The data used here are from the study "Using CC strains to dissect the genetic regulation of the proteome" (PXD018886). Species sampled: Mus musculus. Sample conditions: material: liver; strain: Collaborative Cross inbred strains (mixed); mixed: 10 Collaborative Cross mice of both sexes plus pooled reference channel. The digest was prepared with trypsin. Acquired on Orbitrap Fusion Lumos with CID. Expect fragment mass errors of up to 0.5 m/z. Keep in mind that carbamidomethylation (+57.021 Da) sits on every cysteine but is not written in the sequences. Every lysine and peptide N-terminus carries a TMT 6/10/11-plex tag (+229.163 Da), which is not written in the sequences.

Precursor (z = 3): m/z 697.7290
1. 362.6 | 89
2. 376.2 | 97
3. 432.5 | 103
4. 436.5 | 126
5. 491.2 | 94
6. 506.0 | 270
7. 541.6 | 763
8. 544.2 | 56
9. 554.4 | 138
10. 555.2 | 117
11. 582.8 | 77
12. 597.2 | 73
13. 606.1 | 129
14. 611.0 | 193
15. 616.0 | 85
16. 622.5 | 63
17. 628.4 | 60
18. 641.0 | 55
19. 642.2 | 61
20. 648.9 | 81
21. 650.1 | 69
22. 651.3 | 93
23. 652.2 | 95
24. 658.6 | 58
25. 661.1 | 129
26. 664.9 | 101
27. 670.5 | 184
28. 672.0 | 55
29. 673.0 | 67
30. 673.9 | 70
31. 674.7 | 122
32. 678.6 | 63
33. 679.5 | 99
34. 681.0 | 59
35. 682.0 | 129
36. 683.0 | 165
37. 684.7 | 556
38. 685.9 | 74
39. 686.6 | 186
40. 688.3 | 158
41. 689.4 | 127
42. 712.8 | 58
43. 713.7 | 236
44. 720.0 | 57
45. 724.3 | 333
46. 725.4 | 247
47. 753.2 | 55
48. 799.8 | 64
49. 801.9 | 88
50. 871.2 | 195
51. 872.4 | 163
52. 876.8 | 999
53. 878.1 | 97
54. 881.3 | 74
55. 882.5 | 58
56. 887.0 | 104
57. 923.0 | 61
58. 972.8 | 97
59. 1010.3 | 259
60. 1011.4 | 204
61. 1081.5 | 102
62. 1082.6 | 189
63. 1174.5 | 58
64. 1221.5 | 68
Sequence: PLDPTQEPIFPPELLR
Confidence: 0.60
Alternatives: something unlisted (0.40)
Observed mass: 2090.165 Da
Labelled peaks: 362.6 (y6(2+)) | 541.6 (y9(2+)) | 554.4 (b8(2+)) | 606.1 (y10(2+)) | 611.0 (b9(2+)) | 652.2 (b4) | 684.7 (b10(2+)) | 724.3 (y6) | 753.2 (b5) | 871.2 (y7) | 881.3 (b6) | 1010.3 (b7) | 1011.4 (b7 iso1) | 1081.5 (y9)